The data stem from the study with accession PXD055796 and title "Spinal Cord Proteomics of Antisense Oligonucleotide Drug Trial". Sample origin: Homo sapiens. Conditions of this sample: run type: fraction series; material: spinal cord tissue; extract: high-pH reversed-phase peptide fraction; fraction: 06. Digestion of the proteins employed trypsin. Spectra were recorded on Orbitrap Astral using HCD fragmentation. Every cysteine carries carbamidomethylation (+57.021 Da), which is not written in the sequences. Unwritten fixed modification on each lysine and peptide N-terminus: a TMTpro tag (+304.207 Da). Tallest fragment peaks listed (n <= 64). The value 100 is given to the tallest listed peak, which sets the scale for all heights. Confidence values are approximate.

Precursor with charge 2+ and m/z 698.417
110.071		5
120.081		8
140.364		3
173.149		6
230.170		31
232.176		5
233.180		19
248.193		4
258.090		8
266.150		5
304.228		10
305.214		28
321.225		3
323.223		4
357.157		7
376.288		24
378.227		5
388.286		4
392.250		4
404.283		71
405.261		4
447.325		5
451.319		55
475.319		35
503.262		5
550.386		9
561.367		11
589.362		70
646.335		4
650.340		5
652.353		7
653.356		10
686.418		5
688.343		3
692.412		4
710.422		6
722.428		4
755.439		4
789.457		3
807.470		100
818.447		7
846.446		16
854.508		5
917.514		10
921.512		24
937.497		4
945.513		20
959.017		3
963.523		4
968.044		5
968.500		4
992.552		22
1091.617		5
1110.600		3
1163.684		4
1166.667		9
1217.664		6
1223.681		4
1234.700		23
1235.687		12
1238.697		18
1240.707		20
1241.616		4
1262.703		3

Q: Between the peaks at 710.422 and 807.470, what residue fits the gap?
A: Peak-to-peak difference 97.048; matches proline (P), residue mass 97.053.

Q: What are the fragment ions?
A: {"y1+ +K": 451.319, "y2+ +V": 550.386, "y3+ +C": 710.422, "y4+ +P": 807.470, "y5+ +N": 921.512, "y6+ +A": 992.552, "b1+ +V": 404.283, "b2+ +A": 475.319, "b3+ +N": 589.362, "b4+ +P": 686.418, "b5+ +C": 846.446, "b6+ +V": 945.513, "y3-H2O+": 692.412, "y4-H2O+": 789.457, "a1+": 376.288, "a2+": 447.325, "a3+": 561.367, "a5+": 818.447, "a6+": 917.514, "int PC": 258.090, "int PCV": 357.157, "intact tag": 305.214}

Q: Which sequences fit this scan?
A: VANPCVK, probability 99%